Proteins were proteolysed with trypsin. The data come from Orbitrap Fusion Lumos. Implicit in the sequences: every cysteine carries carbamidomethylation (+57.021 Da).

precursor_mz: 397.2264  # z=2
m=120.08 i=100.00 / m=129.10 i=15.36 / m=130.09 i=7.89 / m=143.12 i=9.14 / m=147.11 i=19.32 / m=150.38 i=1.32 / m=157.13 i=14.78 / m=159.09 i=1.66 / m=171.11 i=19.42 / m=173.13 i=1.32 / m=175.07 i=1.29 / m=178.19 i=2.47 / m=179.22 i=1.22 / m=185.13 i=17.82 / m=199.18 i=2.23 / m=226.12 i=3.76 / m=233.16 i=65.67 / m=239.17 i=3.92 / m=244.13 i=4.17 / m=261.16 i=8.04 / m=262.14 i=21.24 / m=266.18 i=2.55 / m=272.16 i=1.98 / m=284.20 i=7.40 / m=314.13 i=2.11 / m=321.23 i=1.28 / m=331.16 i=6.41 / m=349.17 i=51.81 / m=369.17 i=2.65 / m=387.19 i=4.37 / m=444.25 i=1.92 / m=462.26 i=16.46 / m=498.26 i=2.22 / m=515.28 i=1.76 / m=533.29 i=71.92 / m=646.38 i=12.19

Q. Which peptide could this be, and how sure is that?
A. FIALSDK (prob. 0.99)

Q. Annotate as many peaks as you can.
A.
| m/z | ion |
|---|---|
| 147.11 | y1 |
| 262.14 | y2 |
| 349.17 | y3 |
| 462.26 | y4 |
| 533.29 | y5 |
| 646.38 | y6 |
| 261.16 | b2 |
| 129.10 | y1-18 |
| 130.09 | y1-17 |
| 244.13 | y2-18 |
| 331.16 | y3-18 |
| 444.25 | y4-18 |
| 515.28 | y5-18 |
| 233.16 | a2 |
| 157.13 | internal IA-28 |
| 185.13 | internal IA |
| 387.19 | internal ALSD |
| 120.08 | Imm-F |

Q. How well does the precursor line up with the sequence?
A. Error +0.1 ppm vs. calculated m/z 397.2264.